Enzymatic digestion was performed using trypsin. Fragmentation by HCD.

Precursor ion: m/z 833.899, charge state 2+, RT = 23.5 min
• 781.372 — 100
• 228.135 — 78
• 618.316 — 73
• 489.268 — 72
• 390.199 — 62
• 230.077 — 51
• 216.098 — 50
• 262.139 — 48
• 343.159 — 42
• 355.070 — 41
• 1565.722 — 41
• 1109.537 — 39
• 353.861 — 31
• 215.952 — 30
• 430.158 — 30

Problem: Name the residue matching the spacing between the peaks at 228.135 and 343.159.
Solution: Delta = 115.024; match: aspartate (D) (residue mass 115.027).

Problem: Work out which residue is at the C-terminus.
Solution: It is lysine (K).

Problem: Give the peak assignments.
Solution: 781.372: y6; 228.135: b2; 618.316: y5; 489.268: y4; 390.199: y3; 230.077: internal-ND; 216.098: internal-TN; 262.139: y2; 343.159: b3; 1109.537: y9

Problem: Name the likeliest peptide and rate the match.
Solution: {"INDTNTNIYEVQDK": "99%"}

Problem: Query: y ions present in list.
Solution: y2, y3, y4, y5, y6 and y9.

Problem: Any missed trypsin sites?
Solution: No site was missed.

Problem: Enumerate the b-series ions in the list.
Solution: b2 and b3.

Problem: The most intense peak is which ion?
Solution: The peak at m/z 781.372 belongs to y6, i.e. the last 6 residues (YEVQDK), charge 1+.